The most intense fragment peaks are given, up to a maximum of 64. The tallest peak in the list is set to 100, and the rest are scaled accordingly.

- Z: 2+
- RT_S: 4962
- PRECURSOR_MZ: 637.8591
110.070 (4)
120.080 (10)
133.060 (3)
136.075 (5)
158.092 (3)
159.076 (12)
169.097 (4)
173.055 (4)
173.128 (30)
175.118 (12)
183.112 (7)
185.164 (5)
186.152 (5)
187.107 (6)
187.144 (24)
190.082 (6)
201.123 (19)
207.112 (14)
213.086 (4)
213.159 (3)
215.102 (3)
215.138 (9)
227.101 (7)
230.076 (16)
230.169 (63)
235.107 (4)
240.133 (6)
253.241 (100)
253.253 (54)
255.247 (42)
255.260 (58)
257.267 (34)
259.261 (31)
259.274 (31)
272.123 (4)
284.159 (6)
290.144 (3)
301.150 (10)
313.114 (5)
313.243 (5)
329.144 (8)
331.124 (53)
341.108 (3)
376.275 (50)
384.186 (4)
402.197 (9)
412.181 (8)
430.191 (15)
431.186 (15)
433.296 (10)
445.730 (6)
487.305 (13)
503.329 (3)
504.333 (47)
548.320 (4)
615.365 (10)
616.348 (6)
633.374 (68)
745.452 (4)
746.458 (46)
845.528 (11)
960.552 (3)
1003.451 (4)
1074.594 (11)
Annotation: 173.128 = a2, 183.112 = b2-18, 201.123 = b2, 230.076 = internal GGD, 230.169 = whole tag, 240.133 = b3-18, 272.123 = internal GDV, 329.144 = internal GGDV, 331.124 = internal TGGD, 376.275 = y1, 402.197 = a5, 412.181 = b5-18, 430.191 = b5, 487.305 = y2-17, 504.333 = y2, 615.365 = y3-18, 616.348 = y3-17, 633.374 = y3, 746.458 = y4, 845.528 = y5, 960.552 = y6, 1074.594 = y8
Interpretation: VTGGDVLEQK(tmt) (99%)
Mods: a TMT 6/10/11-plex tag on K10
Chemical formula: C52[13C]4H96N13[15N]O19
Precursor mass error: -3.5 ppm
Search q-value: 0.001
Residues the ladder does not order: V1-T2

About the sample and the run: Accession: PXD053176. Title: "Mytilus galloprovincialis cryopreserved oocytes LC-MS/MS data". The sample analysed here came from Mytilus galloprovincialis. Proteins were proteolysed with trypsin. Instrument: LTQ Orbitrap Elite.